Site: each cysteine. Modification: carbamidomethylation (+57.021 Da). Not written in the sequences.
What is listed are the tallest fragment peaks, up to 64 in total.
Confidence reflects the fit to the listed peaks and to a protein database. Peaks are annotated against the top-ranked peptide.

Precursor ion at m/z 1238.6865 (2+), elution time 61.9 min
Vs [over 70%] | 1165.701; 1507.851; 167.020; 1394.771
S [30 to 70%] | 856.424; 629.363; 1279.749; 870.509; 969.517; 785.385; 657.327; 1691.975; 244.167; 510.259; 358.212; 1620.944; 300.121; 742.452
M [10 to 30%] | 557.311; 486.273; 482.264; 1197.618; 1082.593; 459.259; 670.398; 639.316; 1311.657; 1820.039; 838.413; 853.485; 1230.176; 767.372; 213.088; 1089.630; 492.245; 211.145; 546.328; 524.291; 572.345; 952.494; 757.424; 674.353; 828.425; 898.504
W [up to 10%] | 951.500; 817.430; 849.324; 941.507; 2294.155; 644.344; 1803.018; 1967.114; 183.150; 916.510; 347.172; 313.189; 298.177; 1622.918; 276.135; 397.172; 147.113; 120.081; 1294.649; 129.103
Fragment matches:
147.113 y1
244.167 y2
358.212 y3
459.259 y4
572.345 y5
629.363 y6
742.452 y7
870.509 y8
1165.701 y11
1279.749 y12
1394.771 y13
1507.851 y14
1620.944 y15
1691.975 y16
1820.039 y17
1967.114 y18
213.088 b2
300.121 b3
397.172 b4
510.259 b5
657.327 b6
785.385 b7
856.424 b8
969.517 b9
1082.593 b10
1197.618 b11
1311.657 b12
129.103 y1-18
853.485 y8-17
1803.018 y17-17
492.245 b5-18
639.316 b6-18
767.372 b7-18
838.413 b8-18
951.500 b9-18
952.494 b9-17
1294.649 b12-17
482.264 a5
828.425 a8
1230.176 parent-17(2+)
183.150 int PL-28
211.145 int PL
276.135 int FQ
298.177 int SPL
313.189 int QAI
347.172 int FQA
486.273 int PLFQ
557.311 int PLFQA
670.398 int PLFQAI
120.081 imm F
Proposed peptide: PDSPLFQAILDNPVVQLGLTNPK
Probability correct: 99%
Mods: none; Elemental formula: C113H182N28O34; Theoretical neutral mass: 2475.3373 Da; Precursor error: +8.5 ppm; Intensity explained: 86%; Cleavages seen: 19 of 22; Protein match: Ubiquitin-associated domain-containing protein 1 (UBAC1, Q9BSL1); Position in protein: 342-364; Taxon: Homo sapiens

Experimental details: Sample origin: Homo sapiens. The spectra were recorded with HCD fragmentation.